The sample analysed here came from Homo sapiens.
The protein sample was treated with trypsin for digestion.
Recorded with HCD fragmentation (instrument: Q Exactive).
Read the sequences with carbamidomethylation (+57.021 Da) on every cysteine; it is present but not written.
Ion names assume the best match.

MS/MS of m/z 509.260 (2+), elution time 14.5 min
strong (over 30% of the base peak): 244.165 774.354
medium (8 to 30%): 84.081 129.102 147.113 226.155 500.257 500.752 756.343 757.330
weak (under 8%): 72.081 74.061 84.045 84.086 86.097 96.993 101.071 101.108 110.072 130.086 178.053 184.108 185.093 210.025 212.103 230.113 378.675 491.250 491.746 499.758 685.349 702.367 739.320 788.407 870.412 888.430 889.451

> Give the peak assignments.
immonium T (74.061) | immonium Q-NH3 (84.045) | immonium K-NH3 (84.081) | immonium L/I (86.097) | a1 (101.071) | immonium K (101.108) | y1-H2O (129.102) | y1-NH3 (130.086) | y1 (147.113) | b2-H2O (212.103) | y2-H2O (226.155) | b2 (230.113) | y2 (244.165) | b6-H2O 2+ (378.675) | prec-H2O 2+ (500.257) | b6-H2O (756.343) | b6-NH3 (757.330) | b6 (774.354) | y6 (788.407) | y7 (889.451)

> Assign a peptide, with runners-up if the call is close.
  QTLCRDPK (prob. 0.95)